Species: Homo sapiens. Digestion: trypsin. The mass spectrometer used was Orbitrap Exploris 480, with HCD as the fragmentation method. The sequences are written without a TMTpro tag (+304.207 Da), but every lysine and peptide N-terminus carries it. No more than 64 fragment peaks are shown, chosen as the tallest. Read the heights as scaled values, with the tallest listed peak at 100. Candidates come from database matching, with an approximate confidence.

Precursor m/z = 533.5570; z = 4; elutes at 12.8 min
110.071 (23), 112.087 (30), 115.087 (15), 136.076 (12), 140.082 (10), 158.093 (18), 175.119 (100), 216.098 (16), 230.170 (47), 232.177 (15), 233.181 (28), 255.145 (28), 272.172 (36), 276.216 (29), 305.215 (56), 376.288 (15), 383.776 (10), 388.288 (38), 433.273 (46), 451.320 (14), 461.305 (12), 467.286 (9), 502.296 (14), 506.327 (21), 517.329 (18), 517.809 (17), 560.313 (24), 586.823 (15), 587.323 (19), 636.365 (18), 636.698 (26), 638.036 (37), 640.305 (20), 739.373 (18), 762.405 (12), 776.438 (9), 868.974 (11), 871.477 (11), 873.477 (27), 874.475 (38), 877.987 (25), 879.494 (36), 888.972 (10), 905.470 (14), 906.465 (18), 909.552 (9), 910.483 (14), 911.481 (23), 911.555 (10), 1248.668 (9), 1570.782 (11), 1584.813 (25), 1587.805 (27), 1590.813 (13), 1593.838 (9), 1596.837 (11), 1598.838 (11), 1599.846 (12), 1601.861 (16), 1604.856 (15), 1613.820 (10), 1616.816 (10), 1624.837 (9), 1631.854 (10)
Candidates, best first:
- M(ox)KEGENNKPR, probability 0.60
Measured neutral mass: 2130.199 Da
Annotation:
110.071 23 ?
112.087 30 immonium R-NH3
115.087 15 ?
136.076 12 ?
140.082 10 ?
158.093 18 y1-NH3
175.119 100 y1
216.098 16 ?
230.170 47 ?
232.177 15 ?
233.181 28 ?
255.145 28 y2-NH3
272.172 36 y2
276.216 29 ?
305.215 56 whole tag
376.288 15 ?
383.776 10 ?
388.288 38 ?
433.273 46 ?
451.320 14 ?
461.305 12 ?
467.286 9 ?
502.296 14 ?
506.327 21 ?
517.329 18 ?
517.809 17 ?
560.313 24 ?
586.823 15 ?
587.323 19 ?
636.365 18 ?
636.698 26 ?
638.036 37 ?
640.305 20 ?
739.373 18 ?
762.405 12 ?
776.438 9 ?
868.974 11 ?
871.477 11 ?
873.477 27 ?
874.475 38 ?
877.987 25 ?
879.494 36 ?
888.972 10 ?
905.470 14 ?
906.465 18 ?
909.552 9 ?
910.483 14 ?
911.481 23 ?
911.555 10 ?
1248.668 9 ?
1570.782 11 ?
1584.813 25 ?
1587.805 27 ?
1590.813 13 ?
1593.838 9 ?
1596.837 11 ?
1598.838 11 ?
1599.846 12 ?
1601.861 16 ?
1604.856 15 ?
1613.820 10 ?
1616.816 10 ?
1624.837 9 ?
1631.854 10 ?